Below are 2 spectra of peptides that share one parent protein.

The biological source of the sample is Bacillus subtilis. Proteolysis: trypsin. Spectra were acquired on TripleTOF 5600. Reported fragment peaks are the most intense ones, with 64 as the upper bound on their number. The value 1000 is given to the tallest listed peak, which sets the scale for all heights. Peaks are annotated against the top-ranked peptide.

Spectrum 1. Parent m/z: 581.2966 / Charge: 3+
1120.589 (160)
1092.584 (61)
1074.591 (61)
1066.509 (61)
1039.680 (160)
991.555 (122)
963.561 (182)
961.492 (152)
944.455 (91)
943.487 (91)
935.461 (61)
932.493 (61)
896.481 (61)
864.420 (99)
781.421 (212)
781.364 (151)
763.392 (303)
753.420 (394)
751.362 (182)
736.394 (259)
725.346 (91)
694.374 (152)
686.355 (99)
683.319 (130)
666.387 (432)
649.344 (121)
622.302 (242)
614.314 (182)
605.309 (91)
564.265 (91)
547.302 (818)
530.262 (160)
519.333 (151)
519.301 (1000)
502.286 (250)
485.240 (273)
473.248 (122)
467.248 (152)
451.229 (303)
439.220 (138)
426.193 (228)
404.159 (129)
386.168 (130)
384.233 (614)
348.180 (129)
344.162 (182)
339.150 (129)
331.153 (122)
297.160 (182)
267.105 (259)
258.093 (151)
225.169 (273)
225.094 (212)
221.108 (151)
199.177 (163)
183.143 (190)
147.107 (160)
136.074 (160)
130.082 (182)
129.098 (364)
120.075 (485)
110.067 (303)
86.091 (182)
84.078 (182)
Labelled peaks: 485.24: y4, 622.30: y5 +H, 751.36: y6 +E, 864.42: y7 +I, 961.49: y8 +P, 384.23: b3 +RLN, 547.30: b4 +Y, 694.37: b5 +F, 991.56: b8 +SPI, 1120.59: b9 +E, 467.25: y4-18, 943.49: y8-18, 944.46: y8-17, 530.26: b4-17, 763.39: b6-18, 1092.58: a9, 136.07: imm(Y)
Leading candidate: RLNYFSPIEHHSNK
How sure: confident, 99%
Close rivals: none

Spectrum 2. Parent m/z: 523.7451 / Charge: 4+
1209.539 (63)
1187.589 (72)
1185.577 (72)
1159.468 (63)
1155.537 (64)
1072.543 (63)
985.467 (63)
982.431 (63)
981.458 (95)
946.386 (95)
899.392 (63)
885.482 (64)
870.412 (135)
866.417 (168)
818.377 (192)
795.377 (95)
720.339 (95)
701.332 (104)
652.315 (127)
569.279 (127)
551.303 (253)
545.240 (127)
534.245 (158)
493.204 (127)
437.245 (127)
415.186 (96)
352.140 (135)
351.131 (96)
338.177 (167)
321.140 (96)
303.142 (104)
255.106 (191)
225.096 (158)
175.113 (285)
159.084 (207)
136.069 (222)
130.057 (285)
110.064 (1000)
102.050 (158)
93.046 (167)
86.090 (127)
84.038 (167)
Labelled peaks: 338.18: y2 +YR, 437.25: y3 +V, 551.30: y4 +N, 866.42: y6 +WE, 981.46: y7 +D, 569.28: y8(2+) +R, 870.41: y13(2+), 652.32: y15(3+) +SQ, 225.10: b2 +HS, 1209.54: b10-17
Leading candidate: HSQTTREDRDWENVYR
How sure: confident, 99%
Close rivals: none

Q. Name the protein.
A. Nitrate reductase alpha chain (narG, P42175).

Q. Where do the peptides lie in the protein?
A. RLNYFSPIEHHSNK (12-25), HSQTTREDRDWENVYR (26-41).

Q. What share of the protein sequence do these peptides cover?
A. Covered: 30 of 1228 residues = 2%.